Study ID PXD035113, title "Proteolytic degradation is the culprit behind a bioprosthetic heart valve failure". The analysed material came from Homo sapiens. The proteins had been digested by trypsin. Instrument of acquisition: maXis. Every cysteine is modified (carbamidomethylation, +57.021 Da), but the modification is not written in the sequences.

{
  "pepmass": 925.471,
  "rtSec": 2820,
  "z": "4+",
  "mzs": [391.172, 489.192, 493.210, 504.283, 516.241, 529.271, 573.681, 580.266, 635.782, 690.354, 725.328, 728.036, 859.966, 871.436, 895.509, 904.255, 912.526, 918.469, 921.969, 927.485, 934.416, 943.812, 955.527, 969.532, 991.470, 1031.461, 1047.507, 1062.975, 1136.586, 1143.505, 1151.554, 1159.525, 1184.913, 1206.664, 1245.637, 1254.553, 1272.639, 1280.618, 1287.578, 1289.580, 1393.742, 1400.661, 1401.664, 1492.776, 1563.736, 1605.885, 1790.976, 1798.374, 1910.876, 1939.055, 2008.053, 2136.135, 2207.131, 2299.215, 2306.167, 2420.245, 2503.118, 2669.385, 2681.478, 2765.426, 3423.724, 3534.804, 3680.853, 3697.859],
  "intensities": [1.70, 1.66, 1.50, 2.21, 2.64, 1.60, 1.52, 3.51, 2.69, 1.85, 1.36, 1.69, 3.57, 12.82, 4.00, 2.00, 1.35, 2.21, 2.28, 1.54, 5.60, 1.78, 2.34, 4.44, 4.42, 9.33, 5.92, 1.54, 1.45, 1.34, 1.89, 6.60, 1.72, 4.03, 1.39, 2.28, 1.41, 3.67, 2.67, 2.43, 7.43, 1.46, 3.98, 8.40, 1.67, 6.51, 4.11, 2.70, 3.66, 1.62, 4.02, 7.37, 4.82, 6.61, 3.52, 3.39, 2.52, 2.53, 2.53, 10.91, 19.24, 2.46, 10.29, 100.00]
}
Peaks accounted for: 504.283 = b4, 516.241 = y8^2, 580.266 = y9^2, 635.782 = y10-NH3^2, 690.354 = b6, 725.328 = PFEDHV internal, 859.966 = b15^2, 871.436 = y7, 934.416 = b8, 1031.461 = y8, 1047.507 = y17^2, 1159.525 = y9, 1184.913 = b30^3, 1206.664 = b21^2, 1245.637 = y21^2, 1280.618 = b11, 1287.578 = y10, 1400.661 = y11, 1492.776 = b13, 1563.736 = y12, 2008.053 = b18, 2136.135 = b19, 2207.131 = y18, 2299.215 = b20, 2306.167 = y19, 2765.426 = y23, 3423.724 = y29, 3534.804 = b30-H2O
Candidates:
- FKDLGEEN[Deamidated]FKALVLIAFAQYLQQCPFEDHVK (secure, 98%)
Chemical formula: C172H256N40O49S | Calculated monoisotopic mass: 3697.8491 Da | Share of listed intensity explained: 42% | Backbone bonds with an ion: 18 of 30 | Protein: Albumin (ALB, P02768) | Position in protein: 35-65 | Neutral mass: 3697.855 Da